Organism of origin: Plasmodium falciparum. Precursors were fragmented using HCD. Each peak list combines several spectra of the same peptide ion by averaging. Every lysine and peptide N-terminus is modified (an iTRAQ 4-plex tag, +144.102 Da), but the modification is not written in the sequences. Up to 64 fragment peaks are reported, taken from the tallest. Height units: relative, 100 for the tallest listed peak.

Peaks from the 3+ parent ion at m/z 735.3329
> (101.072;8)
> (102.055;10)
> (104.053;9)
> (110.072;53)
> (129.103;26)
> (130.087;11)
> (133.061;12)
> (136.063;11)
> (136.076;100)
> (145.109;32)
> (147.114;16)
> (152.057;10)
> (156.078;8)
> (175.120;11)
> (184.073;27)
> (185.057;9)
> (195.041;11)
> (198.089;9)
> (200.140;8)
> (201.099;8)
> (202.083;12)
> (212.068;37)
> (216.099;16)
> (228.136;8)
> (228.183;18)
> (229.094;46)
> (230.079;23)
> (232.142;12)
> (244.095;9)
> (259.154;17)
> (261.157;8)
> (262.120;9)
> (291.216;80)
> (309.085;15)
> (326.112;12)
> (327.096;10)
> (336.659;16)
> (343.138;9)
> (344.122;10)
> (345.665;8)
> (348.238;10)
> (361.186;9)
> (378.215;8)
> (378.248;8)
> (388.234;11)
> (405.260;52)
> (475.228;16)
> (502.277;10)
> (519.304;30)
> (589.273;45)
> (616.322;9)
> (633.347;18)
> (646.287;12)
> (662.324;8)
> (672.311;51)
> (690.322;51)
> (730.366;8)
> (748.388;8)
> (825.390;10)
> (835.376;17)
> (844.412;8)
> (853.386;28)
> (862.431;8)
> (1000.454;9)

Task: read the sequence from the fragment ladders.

Since the precursor at m/z 735.3329 has charge 3+, its neutral mass is 2202.977 Da.

y-ion series, C-terminus onward, starting at 19.018 (water plus a proton):
y1 291.216: +272.198 = K(+144.10)
y2 405.260: +114.044 = N
y3 519.304: +114.044 = N
y4 633.347: +114.043 = N
Whole peptide (MH+) minus the last y ion: 1570.64 = an open gap

b ions: N-terminus first, starting mass one proton (1.007):
b1 232.142: +231.135 = S with the terminal +144.10
b2 361.186: +129.044 = E
b3 475.228: +114.042 = N
b4 589.273: +114.045 = N
b5 690.322: +101.049 = T
b6 853.386: +163.064 = Y
b7 1000.454: +147.068 = F

From b 1000.454, y 633.347 and the neutral mass: 571.19 = an open gap

Result: SENNTYF<571.19>NNNK, incomplete where a mass is shown.

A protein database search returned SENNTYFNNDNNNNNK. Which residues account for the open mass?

571.19 Da is NNDNN, whose residues add up to 571.199.
Calculated mass 2202.977 Da; observed 2202.977 Da.

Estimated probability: 99%
Fragment annotation:
102.055 immonium E
136.076 immonium Y
145.109 whole tag
198.089 internal NT-H2O
201.099 internal NN-CO
202.083 internal ND-CO
216.099 internal NT
229.094 internal NN
230.079 internal ND
232.142 b1
244.095 internal EN
262.120 internal FN
291.216 y1
343.138 internal NNN
344.122 internal NND
361.186 b2
388.234 y2-NH3
405.260 y2
475.228 b3
502.277 y3-NH3
519.304 y3
589.273 b4
616.322 y4-NH3
633.347 y4
662.324 a5
672.311 b5-H2O
690.322 b5
730.366 y5-NH3
825.390 a6
835.376 b6-H2O
844.412 y6-NH3
853.386 b6
1000.454 b7